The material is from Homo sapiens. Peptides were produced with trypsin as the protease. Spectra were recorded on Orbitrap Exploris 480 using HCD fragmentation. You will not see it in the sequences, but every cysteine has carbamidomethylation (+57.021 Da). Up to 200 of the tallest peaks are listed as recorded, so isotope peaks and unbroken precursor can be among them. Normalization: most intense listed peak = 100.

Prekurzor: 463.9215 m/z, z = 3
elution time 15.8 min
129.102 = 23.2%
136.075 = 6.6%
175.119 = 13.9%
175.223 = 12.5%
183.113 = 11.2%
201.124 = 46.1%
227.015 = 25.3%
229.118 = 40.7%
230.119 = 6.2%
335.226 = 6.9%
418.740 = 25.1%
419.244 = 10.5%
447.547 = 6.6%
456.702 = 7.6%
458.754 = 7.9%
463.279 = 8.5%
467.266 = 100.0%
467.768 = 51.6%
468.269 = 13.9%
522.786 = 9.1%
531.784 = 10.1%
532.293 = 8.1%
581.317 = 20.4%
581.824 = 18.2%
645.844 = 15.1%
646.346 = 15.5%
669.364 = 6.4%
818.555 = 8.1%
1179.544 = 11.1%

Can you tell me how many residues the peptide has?
Length: 12 residues.

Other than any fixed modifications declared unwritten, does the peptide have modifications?
Nope.

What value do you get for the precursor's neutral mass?
1388.743 Da, which is the difference m/z − 1.00728 multiplied by 3.

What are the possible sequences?
VEVEPPPDRPVR
Chance of being right: 99%

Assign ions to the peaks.
y1 175.119
y7++ 418.740
y8++ 467.266
y9++ 531.784
y10++ 581.317
y11++ 645.844
b2 229.118
y8-NH3++ 458.754
y9-H2O++ 522.786
a2 201.124
b2 iso1 230.119
y7++ iso1 419.244
y8++ iso1 467.768
y8++ iso2 468.269
y10++ iso1 581.824
y11++ iso1 646.346

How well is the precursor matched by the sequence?
The theoretical m/z is 463.9210, which gives an error of +1.0 ppm.